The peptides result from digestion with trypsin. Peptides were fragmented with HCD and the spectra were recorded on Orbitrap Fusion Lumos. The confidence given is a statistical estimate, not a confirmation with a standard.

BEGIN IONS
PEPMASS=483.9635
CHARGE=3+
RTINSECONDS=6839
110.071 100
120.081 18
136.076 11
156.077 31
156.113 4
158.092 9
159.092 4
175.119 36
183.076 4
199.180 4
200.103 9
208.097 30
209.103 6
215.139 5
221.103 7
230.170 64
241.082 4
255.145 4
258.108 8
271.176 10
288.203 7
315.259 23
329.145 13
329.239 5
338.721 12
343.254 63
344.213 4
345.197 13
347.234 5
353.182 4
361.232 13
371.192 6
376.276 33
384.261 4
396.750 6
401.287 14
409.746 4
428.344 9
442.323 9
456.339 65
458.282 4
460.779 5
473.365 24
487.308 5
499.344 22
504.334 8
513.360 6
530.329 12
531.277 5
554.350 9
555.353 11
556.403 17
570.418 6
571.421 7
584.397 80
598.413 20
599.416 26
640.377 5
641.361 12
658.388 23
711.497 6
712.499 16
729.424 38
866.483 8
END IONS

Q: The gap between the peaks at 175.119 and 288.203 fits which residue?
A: Gap of 113.084 observed, consistent with residue mass 113.084 for leucine or isoleucine (L/I).

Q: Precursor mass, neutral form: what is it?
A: Taking the proton mass 1.00728 off the m/z and then multiplying by 3 gives 1448.869 Da.

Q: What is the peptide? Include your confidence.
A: [TMT6plex]-LLQHAQELLR [very high, 99%]

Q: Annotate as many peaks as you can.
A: {"110.07": "immonium H", "158.09": "y1-NH3", "175.12": "y1", "200.10": "int. AQ", "209.10": "int. HA", "230.17": "intact tag", "258.11": "int. QE", "271.18": "y2-NH3", "288.20": "y2", "315.26": "a1", "329.15": "int. AQE", "343.25": "b1", "353.18": "int. QEL-H2O", "361.23": "b4²⁺", "371.19": "int. QEL", "384.26": "y3-NH3", "396.75": "b5²⁺", "401.29": "y3", "428.34": "a2", "456.34": "b2", "460.78": "b6²⁺", "530.33": "y4", "556.40": "a3", "584.40": "b3", "640.38": "y5-H2O", "641.36": "y5-NH3", "658.39": "y5", "729.42": "y6", "866.48": "y7"}

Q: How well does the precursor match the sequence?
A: theoretical_mz=483.9628; error=+1.4 ppm.

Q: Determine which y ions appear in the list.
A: y1, y2, y3, y4, y5, y6 and y7.

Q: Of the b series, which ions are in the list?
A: b1, b2, b3, b4, b5 and b6.

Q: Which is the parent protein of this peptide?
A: Exocyst complex component 3-like protein 4 (A0A8D0TEY8), residues 832 to 841; the same sequence is also encoded elsewhere (other genes: 4).